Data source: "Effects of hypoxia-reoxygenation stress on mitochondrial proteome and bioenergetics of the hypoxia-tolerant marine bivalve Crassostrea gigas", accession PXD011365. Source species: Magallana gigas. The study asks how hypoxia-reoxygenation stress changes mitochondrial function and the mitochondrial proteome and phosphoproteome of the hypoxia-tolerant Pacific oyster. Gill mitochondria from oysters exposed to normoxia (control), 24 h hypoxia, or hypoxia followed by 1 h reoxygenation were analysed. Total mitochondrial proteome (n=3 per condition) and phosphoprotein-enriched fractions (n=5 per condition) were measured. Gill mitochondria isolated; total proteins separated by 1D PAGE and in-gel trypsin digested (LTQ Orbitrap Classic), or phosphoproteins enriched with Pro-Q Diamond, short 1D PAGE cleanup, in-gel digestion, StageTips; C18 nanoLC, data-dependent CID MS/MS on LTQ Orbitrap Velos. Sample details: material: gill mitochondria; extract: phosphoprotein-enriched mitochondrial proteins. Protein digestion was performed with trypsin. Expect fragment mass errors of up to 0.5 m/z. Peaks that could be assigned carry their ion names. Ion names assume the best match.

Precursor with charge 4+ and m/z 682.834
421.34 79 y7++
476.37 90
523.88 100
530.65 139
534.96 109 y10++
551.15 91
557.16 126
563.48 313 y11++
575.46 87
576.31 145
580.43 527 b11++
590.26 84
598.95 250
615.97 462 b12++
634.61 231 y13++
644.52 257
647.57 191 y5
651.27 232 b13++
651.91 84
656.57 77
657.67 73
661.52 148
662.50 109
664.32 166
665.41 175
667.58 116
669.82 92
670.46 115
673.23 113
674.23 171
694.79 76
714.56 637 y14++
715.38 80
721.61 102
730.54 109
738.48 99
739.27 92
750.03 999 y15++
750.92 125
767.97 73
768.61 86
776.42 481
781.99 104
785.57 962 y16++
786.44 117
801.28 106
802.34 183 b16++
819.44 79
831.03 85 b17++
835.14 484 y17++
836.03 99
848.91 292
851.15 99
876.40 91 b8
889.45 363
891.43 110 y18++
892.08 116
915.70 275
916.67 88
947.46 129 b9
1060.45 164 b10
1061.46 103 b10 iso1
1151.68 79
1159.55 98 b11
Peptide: LADEDGQFALVAAC[Carbamidomethyl]AAGGIGHGMIVER (confidence 0.99)
Mods: carbamidomethylation on C14 | Theoretical neutral mass: 2727.3109 Da | Matched intensity: 51% | Backbone bonds with an ion: 11 of 26 | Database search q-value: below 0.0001